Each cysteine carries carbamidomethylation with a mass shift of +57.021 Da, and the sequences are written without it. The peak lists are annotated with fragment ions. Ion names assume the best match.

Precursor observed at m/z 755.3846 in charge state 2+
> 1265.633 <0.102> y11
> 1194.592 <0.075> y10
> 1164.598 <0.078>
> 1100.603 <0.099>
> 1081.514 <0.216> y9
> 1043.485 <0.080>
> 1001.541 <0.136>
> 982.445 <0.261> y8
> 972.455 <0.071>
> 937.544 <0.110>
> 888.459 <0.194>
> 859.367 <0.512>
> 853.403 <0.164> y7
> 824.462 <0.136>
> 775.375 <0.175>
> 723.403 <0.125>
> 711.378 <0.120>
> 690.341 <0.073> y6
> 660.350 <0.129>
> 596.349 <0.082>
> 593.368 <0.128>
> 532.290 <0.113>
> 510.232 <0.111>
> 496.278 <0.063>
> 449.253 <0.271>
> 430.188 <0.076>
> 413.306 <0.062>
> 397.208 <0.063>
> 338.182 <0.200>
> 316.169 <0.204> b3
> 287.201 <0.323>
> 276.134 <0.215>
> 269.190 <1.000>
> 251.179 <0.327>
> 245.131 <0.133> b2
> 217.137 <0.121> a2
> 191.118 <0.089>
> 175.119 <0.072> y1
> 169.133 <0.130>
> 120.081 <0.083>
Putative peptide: LMALVEYSADEIR
Confidence: 0.99
Matched intensity: 21%
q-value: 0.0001
Protein: Polyketide synthase Pks13 (pks13, I6X8D2)
Observed mass: 1508.755 Da
Residues the ladder does not order: L1-M2, S8-I12
Another precursor seems to contribute: AFGAYLIDQPLM[Oxidation]R (2+, m/z 755.89): b3 (276.134); b5 (510.232); y4 (532.290); y5 (660.350); y6 (775.375); y7 (888.459); y8 (1001.541); y9 (1164.598)

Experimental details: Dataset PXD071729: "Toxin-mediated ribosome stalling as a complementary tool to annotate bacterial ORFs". Taxon: Mycobacterium tuberculosis H37Rv. The protease used was trypsin. Acquired on Orbitrap Eclipse.